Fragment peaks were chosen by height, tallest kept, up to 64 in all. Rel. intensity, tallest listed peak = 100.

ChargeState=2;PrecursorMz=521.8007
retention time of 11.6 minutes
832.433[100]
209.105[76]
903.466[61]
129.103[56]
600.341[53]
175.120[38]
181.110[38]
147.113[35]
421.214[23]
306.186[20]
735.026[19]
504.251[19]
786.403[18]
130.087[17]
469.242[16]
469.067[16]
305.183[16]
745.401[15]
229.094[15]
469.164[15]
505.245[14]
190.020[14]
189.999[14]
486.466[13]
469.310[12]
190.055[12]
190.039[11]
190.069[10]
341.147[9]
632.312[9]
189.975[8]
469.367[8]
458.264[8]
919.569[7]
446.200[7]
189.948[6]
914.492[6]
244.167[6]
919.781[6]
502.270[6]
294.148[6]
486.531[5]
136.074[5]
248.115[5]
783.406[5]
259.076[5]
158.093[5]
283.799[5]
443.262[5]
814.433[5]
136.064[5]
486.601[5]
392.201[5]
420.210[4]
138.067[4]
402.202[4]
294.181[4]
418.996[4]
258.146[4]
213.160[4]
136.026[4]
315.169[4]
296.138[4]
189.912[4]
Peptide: KKADPENIK
Confidence: firm
Alternative assignments: nothing close
Modifications: none | Chemical formula: C45H79N13O15 | Precursor error: +4.8 ppm | Share of listed intensity explained: 21% | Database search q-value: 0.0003 | Order not shown by the fragments: A3-D4, P5-N7
Peaks accounted for: 147.113 [y1] | 600.341 [y5] | 786.403 [y7] | 914.492 [y8] | 443.262 [b4] | 783.406 [b7] | 392.201 [b7++] | 129.103 [y1-H2O] | 130.087 [y1-NH3]

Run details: The origin of the sample is Homo sapiens. The digestion used trypsin. The spectra come from Q Exactive HF, and fragmentation was by HCD.